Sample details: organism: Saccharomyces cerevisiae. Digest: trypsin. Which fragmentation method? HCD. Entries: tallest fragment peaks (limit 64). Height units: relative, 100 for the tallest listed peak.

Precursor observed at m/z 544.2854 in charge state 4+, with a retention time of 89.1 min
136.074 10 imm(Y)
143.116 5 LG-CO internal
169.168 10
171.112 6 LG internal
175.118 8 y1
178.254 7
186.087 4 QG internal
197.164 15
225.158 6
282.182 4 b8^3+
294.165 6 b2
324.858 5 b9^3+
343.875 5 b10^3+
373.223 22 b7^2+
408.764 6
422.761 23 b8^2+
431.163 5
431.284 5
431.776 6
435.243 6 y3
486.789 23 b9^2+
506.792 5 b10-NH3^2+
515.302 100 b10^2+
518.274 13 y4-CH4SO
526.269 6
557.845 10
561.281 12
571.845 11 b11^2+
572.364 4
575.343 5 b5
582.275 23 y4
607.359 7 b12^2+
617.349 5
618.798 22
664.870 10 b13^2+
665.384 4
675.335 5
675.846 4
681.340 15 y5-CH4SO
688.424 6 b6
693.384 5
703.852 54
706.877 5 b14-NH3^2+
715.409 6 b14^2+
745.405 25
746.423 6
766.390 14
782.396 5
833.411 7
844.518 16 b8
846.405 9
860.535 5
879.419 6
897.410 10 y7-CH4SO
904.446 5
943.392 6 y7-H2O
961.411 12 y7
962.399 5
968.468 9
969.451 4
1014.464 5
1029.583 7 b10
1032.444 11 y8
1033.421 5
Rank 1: HRPIALGVQGLADTYM(ox)M(ox)LR
Conf.: firm, 99%
Next best: none found
Mods: oxidation on M16 and oxidation on M17 | Formula: C94H156N28O27S2 | Calculated monoisotopic mass: 2173.1136 Da | Error: -0.5 ppm | Share of listed intensity explained: 57% | Bonds covered: 14 of 18 | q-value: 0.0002 | Observed mass: 2173.112 Da | Stretches of unproven order: H1-R2, P3-A5, M17-L18